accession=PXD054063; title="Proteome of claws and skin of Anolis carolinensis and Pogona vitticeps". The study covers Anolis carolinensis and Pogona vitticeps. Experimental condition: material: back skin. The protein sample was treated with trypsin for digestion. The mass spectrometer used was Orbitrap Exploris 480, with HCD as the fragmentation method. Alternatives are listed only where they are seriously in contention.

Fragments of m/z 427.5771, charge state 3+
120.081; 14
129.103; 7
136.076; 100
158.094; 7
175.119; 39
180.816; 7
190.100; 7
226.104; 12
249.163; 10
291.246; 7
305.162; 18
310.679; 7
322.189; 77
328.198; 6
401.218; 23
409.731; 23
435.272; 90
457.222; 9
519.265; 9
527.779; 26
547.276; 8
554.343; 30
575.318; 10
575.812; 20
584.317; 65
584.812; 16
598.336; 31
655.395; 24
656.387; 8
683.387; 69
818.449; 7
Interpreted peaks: {"120.081": "Imm-F", "136.076": "Imm-Y", "158.094": "y1-17", "175.119": "y1", "305.162": "y2-17", "322.189": "y2", "435.272": "y3", "519.265": "y8-17^2", "527.779": "y8^2", "554.343": "b5", "575.318": "y9-18^2", "575.812": "y9-17^2", "584.317": "y9^2", "598.336": "y4", "655.395": "a6", "683.387": "b6"}
Putative peptide: LLRGNEYIFR (50%); LIRGNEYIFR (50%)
These differ only by I and L, which have the same mass.